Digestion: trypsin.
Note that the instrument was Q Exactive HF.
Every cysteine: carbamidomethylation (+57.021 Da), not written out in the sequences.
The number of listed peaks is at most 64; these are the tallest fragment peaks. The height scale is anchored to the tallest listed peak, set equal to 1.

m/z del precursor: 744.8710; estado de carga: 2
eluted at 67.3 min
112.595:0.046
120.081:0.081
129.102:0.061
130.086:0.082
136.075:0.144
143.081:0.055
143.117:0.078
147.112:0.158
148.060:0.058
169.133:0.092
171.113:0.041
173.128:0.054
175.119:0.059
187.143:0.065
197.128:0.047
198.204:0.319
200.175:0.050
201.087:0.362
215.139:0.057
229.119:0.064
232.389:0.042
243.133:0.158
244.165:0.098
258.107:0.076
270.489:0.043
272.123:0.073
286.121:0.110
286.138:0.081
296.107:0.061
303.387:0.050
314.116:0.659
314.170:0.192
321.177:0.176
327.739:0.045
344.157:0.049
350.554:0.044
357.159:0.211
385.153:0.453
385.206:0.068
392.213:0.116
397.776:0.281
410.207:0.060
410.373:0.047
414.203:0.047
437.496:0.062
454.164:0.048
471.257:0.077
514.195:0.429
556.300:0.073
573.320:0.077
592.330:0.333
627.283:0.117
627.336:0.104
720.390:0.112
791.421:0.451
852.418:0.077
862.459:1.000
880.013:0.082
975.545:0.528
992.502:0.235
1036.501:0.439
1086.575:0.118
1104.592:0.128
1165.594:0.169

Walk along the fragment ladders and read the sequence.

A neutral mass of 1487.727 Da follows from the precursor at m/z 744.8710 with charge 2+.

y series, reading in from the C-terminus, initial value water plus a proton (19.018):
y1 147.112: +128.094 = K
y3 321.177: +174.065 = maybe S + S
y4 392.213: +71.036 = A
y6 592.330: +200.117 = maybe L/I + S, or T + V; order not shown
y7 720.390: +128.060 = Q
y8 791.421: +71.031 = A
y9 862.459: +71.038 = A
y10 975.545: +113.086 = L/I
y11 1104.592: +129.047 = E
Interval from the last y ion to the full peptide (MH+): 384.14 = residues not identified by this step

Reading from the N-terminal end, the b series starts at a proton (1.007):
b? 314.116: +313.109 = residues not identified by this step
b? 385.153: +71.037 = A
b? 514.195: +129.042 = E
b? 627.283: +113.088 = L/I

Combined: <gap 313.109>AELAAQ<gap 200.117>A<gap 174.065>K. These steps give only the mass of each gap. L stands for leucine or isoleucine, which have the same mass.

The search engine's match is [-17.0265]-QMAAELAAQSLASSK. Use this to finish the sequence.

313.109 = [-17.0265]-QMA (calculated 313.110)
200.117 = SL (calculated 200.116)
174.065 = SS (calculated 174.064)
The whole peptide comes to 1487.729 Da, against 1487.727 measured.

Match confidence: very high, 99%
Peak labels:
y1-H2O 129.102
y1-NH3 130.086
internal-AA 143.081
y1 147.112
internal-AE 201.087
internal-EL-CO 215.139
internal-EL 243.133
internal-AAE 272.123
a3 286.121
b3-H2O 296.107
b3 314.116
internal-AEL 314.170
y3 321.177
a4 357.159
b4 385.153
internal-AAEL 385.206
y4 392.213
b5 514.195
y6 592.330
b6 627.283
y7 720.390
y8 791.421
y9 862.459
y10 975.545
y11-H2O 1086.575
y11 1104.592
Probable second peptide in the scan: VEGIVEAANSLLPSYAADKER, charge 3, m/z 744.72; its peaks: y1 175.119, b2 229.119, b3 286.138, b6 627.336, y7 852.418, y9 1036.501